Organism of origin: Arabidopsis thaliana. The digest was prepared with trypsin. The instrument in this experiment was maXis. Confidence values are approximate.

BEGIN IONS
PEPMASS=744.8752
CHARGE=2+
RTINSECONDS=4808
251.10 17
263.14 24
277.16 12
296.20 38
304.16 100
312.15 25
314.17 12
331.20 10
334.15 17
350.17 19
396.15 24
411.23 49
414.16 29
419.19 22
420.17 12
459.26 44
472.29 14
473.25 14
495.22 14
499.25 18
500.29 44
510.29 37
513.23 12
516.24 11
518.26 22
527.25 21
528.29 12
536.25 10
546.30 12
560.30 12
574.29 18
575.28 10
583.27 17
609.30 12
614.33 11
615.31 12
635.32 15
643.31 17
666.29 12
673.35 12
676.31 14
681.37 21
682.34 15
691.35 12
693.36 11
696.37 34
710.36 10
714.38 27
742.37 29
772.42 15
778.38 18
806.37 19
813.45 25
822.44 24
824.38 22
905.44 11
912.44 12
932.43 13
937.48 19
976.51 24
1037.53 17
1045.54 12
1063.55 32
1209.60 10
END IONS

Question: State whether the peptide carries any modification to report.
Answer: None to report.

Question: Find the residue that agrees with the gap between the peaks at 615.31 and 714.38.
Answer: gap=99.07; residue=valine (V); residue mass=99.07

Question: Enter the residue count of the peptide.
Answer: Residues: 13.

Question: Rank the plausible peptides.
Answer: GFVVDPVVYSYLM (99%)

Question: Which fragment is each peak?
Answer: 263.14 y2 +LM; 513.23 y4 +SY; 676.31 y5 +Y; 304.16 b3 +GFV; 518.26 b5 +VD; 615.31 b6 +P; 714.38 b7 +V; 813.45 b8 +V; 976.51 b9 +Y; 1063.55 b10 +S; 495.22 y4-H2O; 696.37 b7-H2O; 1045.54 b10-H2O; 296.20 int. PVV; 312.15 int. VDP; 314.17 int. VVD; 350.17 int. VYS; 396.15 int. YSY-H2O; 414.16 int. YSY; 527.25 int. YSYL

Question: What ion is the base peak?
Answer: m/z 304.16 is labelled b3, which refers to the first 3 residues (GFV), charge 1+.